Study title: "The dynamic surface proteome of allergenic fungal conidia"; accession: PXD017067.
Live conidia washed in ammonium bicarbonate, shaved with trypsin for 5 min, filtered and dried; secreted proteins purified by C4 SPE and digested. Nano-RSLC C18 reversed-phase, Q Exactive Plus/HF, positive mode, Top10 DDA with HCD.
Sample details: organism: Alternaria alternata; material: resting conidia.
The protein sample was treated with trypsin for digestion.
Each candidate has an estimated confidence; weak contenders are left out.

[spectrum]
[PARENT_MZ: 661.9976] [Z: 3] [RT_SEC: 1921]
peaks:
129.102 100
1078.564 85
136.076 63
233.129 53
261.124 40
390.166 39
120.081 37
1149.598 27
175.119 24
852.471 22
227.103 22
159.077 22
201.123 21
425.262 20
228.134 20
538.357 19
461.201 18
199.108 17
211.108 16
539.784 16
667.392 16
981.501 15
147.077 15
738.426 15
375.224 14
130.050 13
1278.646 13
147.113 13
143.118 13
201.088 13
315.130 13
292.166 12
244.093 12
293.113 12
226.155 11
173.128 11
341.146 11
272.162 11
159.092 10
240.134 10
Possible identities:
1. TGISSPYEAPENAEIHIR (confidence 99%)
Formula: C86H134N24O30
Calculated monoisotopic mass: 1982.9698 Da
Mass error: +0.6 ppm
Intensity explained: 44%
Cleavages seen: 10 of 17
Source protein: Adenylyl-sulfate kinase (AA0117_g260, A0A177DT11)
Precursor neutral mass: 1982.971 Da
Interpreted peaks: Y immonium 136.076; b(2) 159.077; y(1) 175.119; b(3) 272.162; internal ENA 315.130; internal PEN 341.146; internal PYE 390.166; y(3) 425.262; internal PYEA 461.201; y(9)++ 539.784; y(5) 667.392; y(6) 738.426; y(7) 852.471; y(9) 1078.564; y(10) 1149.598; y(11) 1278.646